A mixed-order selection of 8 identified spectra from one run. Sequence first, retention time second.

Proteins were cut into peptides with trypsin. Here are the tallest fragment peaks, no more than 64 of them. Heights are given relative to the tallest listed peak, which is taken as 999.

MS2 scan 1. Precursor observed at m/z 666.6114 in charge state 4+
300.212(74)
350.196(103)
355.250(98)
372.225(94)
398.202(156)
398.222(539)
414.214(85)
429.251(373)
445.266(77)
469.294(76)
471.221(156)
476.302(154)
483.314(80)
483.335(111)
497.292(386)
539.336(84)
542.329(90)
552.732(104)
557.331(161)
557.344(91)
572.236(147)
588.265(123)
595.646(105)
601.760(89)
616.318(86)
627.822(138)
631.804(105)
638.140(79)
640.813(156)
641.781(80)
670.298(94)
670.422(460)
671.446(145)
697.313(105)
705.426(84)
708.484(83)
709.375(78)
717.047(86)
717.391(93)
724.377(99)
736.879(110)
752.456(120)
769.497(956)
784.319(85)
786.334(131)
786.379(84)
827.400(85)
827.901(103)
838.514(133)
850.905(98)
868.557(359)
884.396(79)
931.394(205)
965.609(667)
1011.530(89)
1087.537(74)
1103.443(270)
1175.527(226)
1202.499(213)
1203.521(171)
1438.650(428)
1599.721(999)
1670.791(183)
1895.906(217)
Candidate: FLHVPDTFEGHFDGVPVVLKGPQK
Estimated probability: 0.99
Peak identities: 1599.721 (b14); 769.497 (y7); 965.609 (y9); 398.222 (b3); 670.422 (y6); 497.292 (b4); 429.251 (y4); 868.557 (y8); 640.813 (b11^2); 752.456 (y7-NH3); 631.804 (b11-H2O^2); 372.225 (y3); 557.344 (y5); 483.314 (y9^2); 709.375 (b6); 469.294 (a4)
Retention time: 13.9 min

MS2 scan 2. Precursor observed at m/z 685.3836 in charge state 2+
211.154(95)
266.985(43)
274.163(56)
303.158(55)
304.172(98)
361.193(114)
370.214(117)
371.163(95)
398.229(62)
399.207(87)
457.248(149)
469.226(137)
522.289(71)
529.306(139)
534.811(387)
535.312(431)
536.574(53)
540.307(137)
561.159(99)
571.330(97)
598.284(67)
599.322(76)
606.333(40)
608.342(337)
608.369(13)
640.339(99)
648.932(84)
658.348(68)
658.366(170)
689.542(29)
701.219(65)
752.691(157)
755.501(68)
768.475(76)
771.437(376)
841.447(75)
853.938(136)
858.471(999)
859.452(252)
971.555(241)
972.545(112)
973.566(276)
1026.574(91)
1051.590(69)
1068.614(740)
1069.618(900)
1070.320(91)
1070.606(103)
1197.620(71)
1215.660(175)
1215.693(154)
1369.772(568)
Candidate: GPFPLSIEPTGVR
Estimated probability: 0.99
Peak identities: 858.471 (y8); 1069.618 (y10 iso1); 1068.614 (y10); 535.312 (y10^2 iso1); 534.811 (y10^2); 771.437 (y7); 608.342 (y11^2); 971.555 (y9); 1215.660 (y11); 529.306 (y5); 540.307 (internal-PLSIE); 640.339 (y6-H2O); 399.207 (b4); 599.322 (b6); 841.447 (b8); 1051.590 (y10-NH3); 658.348 (y6)
Retention time: 13.8 min

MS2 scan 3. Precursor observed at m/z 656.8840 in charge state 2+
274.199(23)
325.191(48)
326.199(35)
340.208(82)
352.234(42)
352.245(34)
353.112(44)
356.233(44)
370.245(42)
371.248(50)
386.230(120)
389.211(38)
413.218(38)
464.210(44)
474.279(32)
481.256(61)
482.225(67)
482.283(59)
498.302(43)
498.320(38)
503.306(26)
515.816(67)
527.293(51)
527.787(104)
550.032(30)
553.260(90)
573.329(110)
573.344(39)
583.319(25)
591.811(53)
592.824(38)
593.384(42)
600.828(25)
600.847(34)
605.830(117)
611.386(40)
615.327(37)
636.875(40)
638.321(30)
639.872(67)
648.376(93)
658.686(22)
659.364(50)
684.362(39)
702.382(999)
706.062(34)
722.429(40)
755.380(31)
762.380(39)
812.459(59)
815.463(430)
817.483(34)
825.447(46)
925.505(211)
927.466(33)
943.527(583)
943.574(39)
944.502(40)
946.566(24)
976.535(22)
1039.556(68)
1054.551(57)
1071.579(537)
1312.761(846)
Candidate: LKQQIEAIDVR
Estimated probability: 0.99
Peak identities: 702.382 (y6); 1312.761 (p); 943.527 (y8); 1071.579 (y9); 815.463 (y7); 925.505 (y8-H2O); 573.329 (y5); 527.787 (y9-NH3^2); 648.376 (p-NH3^2); 1054.551 (y9-NH3); 527.293 (y9-H2O^2); 498.302 (b4); 370.245 (b3); 593.384 (b5-H2O); 352.234 (b3-H2O); 722.429 (b6-H2O); 611.386 (b5); 684.362 (y6-H2O); 389.211 (y3)
Retention time: 7.3 min

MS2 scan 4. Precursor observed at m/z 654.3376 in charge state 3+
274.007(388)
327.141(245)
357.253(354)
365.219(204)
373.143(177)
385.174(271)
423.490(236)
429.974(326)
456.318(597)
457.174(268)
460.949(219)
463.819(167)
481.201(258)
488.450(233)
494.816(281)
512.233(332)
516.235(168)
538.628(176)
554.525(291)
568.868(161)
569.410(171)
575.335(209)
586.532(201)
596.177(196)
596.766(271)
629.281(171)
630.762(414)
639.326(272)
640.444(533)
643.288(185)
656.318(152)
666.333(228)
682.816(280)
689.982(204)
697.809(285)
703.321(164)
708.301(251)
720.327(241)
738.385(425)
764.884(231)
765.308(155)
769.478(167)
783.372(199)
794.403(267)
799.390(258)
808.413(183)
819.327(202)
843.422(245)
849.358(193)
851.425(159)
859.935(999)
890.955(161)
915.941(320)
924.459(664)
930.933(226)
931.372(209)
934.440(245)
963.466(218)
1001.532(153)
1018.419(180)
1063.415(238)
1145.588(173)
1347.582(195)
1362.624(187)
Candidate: IENEANKYDDEAIVPLK
Estimated probability: 0.99
Peak identities: 859.935 (y15^2); 924.459 (y16^2); 456.318 (y4); 640.444 (y6); 738.385 (y13^2); 357.253 (y3); 915.941 (y16-NH3^2); 596.766 (b10^2); 794.403 (y14-NH3^2); 799.390 (b7); 1145.588 (y10-NH3); 569.410 (y5); 769.478 (y7); 851.425 (y15-NH3^2)
Retention time: 9.8 min

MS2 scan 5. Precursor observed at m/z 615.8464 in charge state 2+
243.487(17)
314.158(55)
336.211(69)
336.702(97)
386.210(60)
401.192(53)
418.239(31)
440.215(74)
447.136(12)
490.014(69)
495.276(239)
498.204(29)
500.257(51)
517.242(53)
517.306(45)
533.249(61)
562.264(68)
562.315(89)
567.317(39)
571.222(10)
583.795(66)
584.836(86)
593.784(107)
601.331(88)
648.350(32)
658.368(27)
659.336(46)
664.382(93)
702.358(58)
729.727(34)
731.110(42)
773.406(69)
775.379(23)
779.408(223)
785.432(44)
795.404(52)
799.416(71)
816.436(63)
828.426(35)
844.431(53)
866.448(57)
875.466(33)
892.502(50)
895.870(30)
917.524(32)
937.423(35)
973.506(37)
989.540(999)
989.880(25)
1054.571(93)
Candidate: LQPLDFKGNAK
Estimated probability: 0.99
Peak identities: 989.540 (y9); 495.276 (y9^2); 779.408 (y7); 664.382 (y6); 892.502 (y8); 517.306 (y5); 567.317 (b5); 875.466 (y8-NH3)
Retention time: 7.5 min

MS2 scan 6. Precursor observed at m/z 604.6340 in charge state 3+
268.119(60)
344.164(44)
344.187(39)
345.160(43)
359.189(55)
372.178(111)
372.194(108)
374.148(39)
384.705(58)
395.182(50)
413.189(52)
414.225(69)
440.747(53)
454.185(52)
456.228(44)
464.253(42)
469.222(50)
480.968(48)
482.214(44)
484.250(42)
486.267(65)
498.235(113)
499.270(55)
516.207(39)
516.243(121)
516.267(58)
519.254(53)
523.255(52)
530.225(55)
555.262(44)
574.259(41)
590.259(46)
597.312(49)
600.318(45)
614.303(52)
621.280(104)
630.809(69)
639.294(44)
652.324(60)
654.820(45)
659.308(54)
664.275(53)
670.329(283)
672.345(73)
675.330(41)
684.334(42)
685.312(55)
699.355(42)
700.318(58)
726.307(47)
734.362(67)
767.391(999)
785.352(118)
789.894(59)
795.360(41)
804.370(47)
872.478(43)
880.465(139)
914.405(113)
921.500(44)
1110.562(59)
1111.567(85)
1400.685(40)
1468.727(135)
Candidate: SGAQATWTELPWAHEK
Estimated probability: 0.99
Peak identities: 767.391 (y6); 670.329 (y5); 880.465 (y7); 1468.727 (y12); 516.243 (b6); 785.352 (b8-H2O); 498.235 (b6-H2O); 914.405 (b9-H2O); 621.280 (internal-PWAHE); 652.324 (y5-H2O); 1110.562 (y9); 789.894 (y13-H2O^2); 395.182 (internal-WAH); 484.250 (y4); 699.355 (y11^2)
Retention time: 12.3 min

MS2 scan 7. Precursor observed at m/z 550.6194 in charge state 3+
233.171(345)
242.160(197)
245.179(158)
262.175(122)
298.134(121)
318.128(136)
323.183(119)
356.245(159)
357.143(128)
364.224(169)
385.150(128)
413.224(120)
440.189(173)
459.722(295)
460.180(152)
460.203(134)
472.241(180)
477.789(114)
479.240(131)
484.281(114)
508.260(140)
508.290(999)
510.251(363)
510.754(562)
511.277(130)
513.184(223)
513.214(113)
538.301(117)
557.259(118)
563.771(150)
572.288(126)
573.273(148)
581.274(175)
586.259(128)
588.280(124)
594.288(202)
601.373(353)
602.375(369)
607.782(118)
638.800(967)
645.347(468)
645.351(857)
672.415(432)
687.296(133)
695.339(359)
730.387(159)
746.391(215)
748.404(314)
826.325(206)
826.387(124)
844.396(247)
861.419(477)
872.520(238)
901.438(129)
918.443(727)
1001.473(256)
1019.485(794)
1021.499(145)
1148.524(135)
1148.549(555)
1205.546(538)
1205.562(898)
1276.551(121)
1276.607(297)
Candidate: FLLAGETGDTHGLYR
Estimated probability: 0.99
Peak identities: 508.290 (y4); 638.800 (y12^2); 1205.562 (y11); 1019.485 (y9); 918.443 (y8); 861.419 (y7); 645.347 (y5); 510.251 (y9^2); 695.339 (y13^2); 1276.607 (y12); 459.722 (y8^2); 1001.473 (y9-H2O); 844.396 (y7-NH3); 746.391 (y6); 1148.524 (y10); 323.183 (y5^2)
Retention time: 10.8 min

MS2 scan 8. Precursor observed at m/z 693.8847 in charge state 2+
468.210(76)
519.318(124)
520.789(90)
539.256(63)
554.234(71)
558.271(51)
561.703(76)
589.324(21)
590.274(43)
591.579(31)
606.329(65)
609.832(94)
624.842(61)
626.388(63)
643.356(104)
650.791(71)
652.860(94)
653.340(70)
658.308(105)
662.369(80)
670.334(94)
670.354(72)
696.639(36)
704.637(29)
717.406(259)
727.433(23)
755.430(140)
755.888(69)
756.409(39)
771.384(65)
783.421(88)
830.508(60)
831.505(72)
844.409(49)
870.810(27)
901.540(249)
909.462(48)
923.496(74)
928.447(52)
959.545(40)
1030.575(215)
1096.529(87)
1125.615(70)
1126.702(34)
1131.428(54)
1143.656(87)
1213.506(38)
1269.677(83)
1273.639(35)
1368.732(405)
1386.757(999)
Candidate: ENIEAIKEAIEK
Estimated probability: 0.99
Peak identities: 717.406 (y6); 901.540 (y8); 1030.575 (y9); 670.334 (b6); 1143.656 (y10); 468.210 (b4-H2O); 539.256 (b5-H2O); 830.508 (y7); 909.462 (b8-H2O); 589.324 (y5)
Retention time: 9.6 min